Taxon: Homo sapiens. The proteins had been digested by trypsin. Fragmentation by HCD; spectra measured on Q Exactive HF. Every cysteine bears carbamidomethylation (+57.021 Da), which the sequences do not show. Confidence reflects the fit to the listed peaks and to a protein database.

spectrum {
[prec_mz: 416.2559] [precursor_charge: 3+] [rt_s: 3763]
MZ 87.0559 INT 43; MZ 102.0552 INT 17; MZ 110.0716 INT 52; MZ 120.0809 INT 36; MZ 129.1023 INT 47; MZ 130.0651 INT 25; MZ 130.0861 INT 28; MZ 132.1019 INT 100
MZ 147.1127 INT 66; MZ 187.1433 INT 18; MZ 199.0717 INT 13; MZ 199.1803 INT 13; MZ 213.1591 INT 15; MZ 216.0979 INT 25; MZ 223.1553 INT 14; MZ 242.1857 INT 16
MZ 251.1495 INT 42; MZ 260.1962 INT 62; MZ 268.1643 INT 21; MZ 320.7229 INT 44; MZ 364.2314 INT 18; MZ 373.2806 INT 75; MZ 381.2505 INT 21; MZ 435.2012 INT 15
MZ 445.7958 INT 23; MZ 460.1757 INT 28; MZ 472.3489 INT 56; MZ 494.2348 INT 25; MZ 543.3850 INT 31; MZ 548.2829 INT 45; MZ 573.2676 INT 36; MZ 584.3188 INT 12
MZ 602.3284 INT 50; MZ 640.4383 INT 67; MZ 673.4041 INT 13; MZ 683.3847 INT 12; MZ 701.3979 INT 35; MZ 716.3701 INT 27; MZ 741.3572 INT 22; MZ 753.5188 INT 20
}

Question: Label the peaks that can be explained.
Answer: 87.06 [a1+], 102.06 [immonium E], 110.07 [immonium H], 129.10 [y1-H2O+], 130.09 [y1-NH3+], 147.11 [y1+], 187.14 [y3++], 213.16 [VI internal], 216.10 [a2+], 223.16 [LH-CO internal], 242.19 [y2-H2O+], 251.15 [LH internal], 260.20 [y2+], 268.16 [PAV internal], 320.72 [y6++], 364.23 [LHL internal], 373.28 [y3+], 381.25 [LPAV internal], 445.80 [y8++], 472.35 [y4+], 494.23 [b4+], 543.39 [y5+], 640.44 [y6+], 753.52 [y7+]

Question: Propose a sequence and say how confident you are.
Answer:
#1 NELHLPAVILK (99%)

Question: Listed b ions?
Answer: b4.

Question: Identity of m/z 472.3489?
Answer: That peak, m/z 472.3489, is y4+: the last 4 residues (VILK), charge 1+.

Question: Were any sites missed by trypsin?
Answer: No.

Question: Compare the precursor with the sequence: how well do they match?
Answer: Theoretical m/z = 416.2554, thus error = +1.1 ppm.